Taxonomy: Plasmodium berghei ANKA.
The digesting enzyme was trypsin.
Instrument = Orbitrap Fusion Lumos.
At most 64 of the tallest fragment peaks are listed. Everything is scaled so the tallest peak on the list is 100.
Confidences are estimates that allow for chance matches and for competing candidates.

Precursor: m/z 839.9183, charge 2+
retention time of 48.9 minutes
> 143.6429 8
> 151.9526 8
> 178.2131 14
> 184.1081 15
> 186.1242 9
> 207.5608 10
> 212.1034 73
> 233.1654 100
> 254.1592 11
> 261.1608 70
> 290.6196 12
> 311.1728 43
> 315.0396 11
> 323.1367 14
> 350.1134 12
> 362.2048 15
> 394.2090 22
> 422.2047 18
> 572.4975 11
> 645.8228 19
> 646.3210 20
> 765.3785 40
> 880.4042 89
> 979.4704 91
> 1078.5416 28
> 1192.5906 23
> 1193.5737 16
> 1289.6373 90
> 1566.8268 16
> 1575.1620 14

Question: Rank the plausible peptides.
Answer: FLEPNVVDSSTQNTK - 0.99

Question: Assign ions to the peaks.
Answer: internal PN-CO at 184.1081; internal PN at 212.1034; a2+ at 233.1654; b2+ at 261.1608; internal PNV at 311.1728; y3+ at 362.2048; y7+ at 765.3785; y8+ at 880.4042; y9+ at 979.4704; y10+ at 1078.5416; y11+ at 1192.5906; y12+ at 1289.6373

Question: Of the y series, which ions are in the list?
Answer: y3, y7, y8, y9, y10, y11 and y12.

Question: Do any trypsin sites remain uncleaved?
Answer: No missed sites.